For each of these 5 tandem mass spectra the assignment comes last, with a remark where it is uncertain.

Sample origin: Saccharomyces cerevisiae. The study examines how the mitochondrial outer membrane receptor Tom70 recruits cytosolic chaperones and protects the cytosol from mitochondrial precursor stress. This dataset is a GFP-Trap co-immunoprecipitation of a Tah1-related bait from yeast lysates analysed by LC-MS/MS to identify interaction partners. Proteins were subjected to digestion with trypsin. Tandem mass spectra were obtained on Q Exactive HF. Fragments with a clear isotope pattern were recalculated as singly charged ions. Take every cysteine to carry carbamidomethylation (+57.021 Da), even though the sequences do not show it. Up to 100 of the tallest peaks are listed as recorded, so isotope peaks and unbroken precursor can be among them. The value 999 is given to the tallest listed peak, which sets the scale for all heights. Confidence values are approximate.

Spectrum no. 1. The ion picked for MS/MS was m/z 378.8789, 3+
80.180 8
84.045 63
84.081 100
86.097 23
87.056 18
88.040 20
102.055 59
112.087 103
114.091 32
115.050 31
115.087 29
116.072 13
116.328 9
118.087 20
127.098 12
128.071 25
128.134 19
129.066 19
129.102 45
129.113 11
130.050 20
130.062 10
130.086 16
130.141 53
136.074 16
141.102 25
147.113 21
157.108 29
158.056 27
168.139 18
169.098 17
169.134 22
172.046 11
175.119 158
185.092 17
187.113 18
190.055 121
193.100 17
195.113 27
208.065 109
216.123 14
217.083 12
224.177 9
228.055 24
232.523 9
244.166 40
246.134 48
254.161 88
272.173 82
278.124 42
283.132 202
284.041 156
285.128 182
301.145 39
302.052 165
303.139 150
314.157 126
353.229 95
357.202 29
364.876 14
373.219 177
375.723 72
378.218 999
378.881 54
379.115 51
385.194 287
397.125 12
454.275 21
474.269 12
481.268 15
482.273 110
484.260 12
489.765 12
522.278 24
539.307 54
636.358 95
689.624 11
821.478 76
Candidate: (carb)-NRAPPQRPR
Match confidence: leaning
Could also be: nothing close
Marked peaks:
84.045 → Q-17 immonium
87.056 → N immonium
112.087 → R-17 immonium
129.113 → R immonium
130.062 → a1
157.108 → y1-18
158.056 → b1
175.119 → y1
193.100 → b3^2
254.161 → y2-18
272.173 → y2
314.157 → b2
357.202 → a3
375.723 → y6^2
378.881 → precursor^3
385.194 → b3
539.307 → y4-17
636.358 → y5-17
821.478 → y7

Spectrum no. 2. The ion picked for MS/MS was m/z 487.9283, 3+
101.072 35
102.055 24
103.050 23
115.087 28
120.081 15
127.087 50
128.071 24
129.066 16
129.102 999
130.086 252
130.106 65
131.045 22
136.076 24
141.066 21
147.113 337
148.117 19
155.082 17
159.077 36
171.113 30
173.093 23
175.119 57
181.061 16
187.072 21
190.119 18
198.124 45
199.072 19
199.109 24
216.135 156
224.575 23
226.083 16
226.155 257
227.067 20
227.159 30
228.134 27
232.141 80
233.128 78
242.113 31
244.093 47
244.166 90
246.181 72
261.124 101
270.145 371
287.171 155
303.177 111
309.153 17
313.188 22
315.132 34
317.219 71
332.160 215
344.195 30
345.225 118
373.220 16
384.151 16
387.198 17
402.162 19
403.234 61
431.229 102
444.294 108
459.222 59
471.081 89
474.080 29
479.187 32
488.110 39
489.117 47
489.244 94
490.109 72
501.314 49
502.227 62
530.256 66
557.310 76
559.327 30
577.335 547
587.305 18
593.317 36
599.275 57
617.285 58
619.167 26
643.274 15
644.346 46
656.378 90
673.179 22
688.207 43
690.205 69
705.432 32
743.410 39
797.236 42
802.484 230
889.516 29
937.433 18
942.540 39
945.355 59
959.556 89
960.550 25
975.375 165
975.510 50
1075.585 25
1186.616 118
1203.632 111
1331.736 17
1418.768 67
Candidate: (carb)-SKQDASPKPYAVK
Match confidence: leaning
Could also be: nothing close
Marked peaks:
101.072 → Q immonium
103.050 → a1
129.102 → y1-18
130.086 → y1-17
130.106 → y1-18 isotope
131.045 → b1
136.076 → Y immonium
147.113 → y1
148.117 → y1 isotope
242.113 → b2-17
246.181 → y2
313.188 → int SPK
315.132 → int QDA
317.219 → y3
332.160 → int PYA
387.198 → b3
402.162 → int QDAS
431.229 → int PYAV
502.227 → b4
557.310 → int PKPYA
577.335 → y5
593.317 → y11-18^2
643.274 → b6-17
656.378 → int PKPYAV
705.432 → y6
802.484 → y7
889.516 → y8
942.540 → y9-18
1075.585 → y10
1186.616 → y11-17
1203.632 → y11
1331.736 → y12

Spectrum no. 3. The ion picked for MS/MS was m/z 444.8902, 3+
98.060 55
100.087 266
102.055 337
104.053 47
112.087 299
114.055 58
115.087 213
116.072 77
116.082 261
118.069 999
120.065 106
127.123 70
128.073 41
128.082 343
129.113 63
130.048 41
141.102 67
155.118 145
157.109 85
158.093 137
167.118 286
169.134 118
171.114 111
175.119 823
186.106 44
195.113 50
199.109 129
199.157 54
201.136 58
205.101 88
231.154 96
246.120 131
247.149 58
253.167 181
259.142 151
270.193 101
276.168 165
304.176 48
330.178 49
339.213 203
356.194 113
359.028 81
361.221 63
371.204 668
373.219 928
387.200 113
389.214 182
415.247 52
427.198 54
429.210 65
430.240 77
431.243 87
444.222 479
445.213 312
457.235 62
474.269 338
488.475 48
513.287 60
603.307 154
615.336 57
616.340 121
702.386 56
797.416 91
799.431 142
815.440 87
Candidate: unknown

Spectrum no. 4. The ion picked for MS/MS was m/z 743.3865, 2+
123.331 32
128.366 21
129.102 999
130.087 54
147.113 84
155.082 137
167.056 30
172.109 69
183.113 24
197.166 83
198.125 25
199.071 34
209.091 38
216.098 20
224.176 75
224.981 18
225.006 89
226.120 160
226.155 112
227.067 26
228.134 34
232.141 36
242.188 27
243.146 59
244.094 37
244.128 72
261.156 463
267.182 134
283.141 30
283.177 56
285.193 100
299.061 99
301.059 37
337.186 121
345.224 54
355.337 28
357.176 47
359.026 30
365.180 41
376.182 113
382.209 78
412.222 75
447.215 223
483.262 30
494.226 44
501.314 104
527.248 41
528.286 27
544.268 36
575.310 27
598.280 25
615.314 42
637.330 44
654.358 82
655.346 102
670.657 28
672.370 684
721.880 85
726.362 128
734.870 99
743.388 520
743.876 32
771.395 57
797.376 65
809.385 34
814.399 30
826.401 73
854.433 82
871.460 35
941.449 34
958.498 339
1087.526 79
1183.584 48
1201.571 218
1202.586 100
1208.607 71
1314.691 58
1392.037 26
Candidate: (carb)-KLNESQAPKADNK
Match confidence: fairly confident
Could also be: nothing close
Modifications: carbamylation on the N-terminus | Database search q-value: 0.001
Marked peaks:
129.102 → y1-18
130.087 → y1-17
147.113 → y1
172.109 → b1
216.098 → int SQ
226.155 → int PK
228.134 → int LN
243.146 → y2-18
244.094 → int NE
244.128 → y2-17
261.156 → y2
267.182 → b2-18
285.193 → b2
357.176 → int LNE
376.182 → y3
382.209 → b3-17
412.222 → int PKAD
447.215 → y4
528.286 → b4
544.268 → y10^2
575.310 → y5
598.280 → b5-17
615.314 → b5
654.358 → y6-18
655.346 → y6-17
672.370 → y6
734.870 → precursor-17^2
743.388 → precursor^2
797.376 → b7-17
814.399 → b7
854.433 → y8-17
871.460 → y8
958.498 → y9
1087.526 → y10
1183.584 → y11-18
1201.571 → y11
1208.607 → b11-17
1314.691 → y12

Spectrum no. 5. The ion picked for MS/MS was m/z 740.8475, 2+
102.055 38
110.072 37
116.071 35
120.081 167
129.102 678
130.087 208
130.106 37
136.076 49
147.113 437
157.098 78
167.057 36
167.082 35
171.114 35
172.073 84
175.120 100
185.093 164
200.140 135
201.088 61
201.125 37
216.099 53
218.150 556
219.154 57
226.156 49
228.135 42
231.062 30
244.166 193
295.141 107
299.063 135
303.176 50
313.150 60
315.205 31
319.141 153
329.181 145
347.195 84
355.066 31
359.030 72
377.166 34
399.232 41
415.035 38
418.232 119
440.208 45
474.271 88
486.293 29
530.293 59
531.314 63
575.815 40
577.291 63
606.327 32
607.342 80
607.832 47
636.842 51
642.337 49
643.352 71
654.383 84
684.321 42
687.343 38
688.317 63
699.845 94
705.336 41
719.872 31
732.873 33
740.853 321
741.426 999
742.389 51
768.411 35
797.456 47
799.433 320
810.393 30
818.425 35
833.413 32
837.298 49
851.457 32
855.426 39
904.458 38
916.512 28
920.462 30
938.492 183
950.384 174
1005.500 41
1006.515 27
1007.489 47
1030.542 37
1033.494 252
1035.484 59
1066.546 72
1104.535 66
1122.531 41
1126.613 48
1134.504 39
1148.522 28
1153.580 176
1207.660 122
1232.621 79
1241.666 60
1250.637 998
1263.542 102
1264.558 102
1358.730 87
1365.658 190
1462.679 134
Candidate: not identified